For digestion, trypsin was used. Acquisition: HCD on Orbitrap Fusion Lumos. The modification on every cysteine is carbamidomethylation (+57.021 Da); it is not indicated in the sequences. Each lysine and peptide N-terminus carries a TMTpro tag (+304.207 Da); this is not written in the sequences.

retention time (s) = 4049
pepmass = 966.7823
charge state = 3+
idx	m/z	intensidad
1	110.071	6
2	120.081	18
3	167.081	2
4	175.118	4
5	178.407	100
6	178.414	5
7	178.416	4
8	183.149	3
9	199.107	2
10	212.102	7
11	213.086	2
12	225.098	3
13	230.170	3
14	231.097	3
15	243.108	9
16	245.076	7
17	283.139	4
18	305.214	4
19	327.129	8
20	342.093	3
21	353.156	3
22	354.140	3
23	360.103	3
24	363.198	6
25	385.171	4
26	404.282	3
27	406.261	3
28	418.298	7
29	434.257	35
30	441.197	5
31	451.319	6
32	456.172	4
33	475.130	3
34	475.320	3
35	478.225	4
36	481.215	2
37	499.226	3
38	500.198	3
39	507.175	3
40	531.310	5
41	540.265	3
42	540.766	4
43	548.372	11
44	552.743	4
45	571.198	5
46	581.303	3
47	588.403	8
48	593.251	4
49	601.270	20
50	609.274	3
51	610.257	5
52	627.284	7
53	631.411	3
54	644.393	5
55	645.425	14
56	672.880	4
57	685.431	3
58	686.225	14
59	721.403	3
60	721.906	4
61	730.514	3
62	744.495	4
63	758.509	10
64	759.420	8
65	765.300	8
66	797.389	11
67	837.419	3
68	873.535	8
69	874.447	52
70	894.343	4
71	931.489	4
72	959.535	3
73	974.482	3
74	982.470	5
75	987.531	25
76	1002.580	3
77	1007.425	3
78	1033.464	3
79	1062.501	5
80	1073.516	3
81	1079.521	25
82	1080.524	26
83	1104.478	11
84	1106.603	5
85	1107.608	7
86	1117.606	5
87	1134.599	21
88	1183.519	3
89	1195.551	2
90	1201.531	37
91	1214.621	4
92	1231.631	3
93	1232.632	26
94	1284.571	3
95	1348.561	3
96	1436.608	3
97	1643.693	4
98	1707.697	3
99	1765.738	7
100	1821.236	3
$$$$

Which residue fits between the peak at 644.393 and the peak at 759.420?
The difference is 115.027, which corresponds to aspartate (D), residue mass 115.027.

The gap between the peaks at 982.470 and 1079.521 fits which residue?
The residue mass of proline (P) is 97.053, which matches the gap of 97.051.

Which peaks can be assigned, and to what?
- 243.108: y2+ +HS
- 499.226: y4+ +QQ
- 627.284: y5+ +Q
- 797.389: y7+ +GI
- 982.470: y9+ +GQ
- 1079.521: y10+ +P
- 540.265: y10++
- 434.257: b1+ +E
- 531.310: b2+ +P
- 644.393: b3+ +L
- 759.420: b4+ +D
- 874.447: b5+ +D
- 987.531: b6+ +L
- 1134.599: b7+ +F
- 225.098: y2-H2O+
- 353.156: y3-H2O+
- 354.140: y3-NH3+
- 481.215: y4-H2O+
- 609.274: y5-H2O+
- 610.257: y5-NH3+
- 1062.501: y10-NH3+
- 406.261: a1+
- 959.535: a6+
- 1106.603: a7+
- 283.139: internal-PGQ
- 327.129: internal-PND
- 342.093: internal-DED-H2O
- 360.103: internal-DED
- 441.197: internal-PLDD
- 456.172: internal-PNDE
- 475.130: internal-DEDD
- 571.198: internal-PNDED
- 581.303: internal-PGQGIQ
- 686.225: internal-PNDEDD
- 110.071: imm. H
- 120.081: imm. F
- 305.214: cleaved tag
- 1080.524: y10+ isotope
- 1107.608: a7+ isotope

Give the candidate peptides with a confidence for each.
EPLDDLFPNDEDDPGQGIQQQHS [0.99]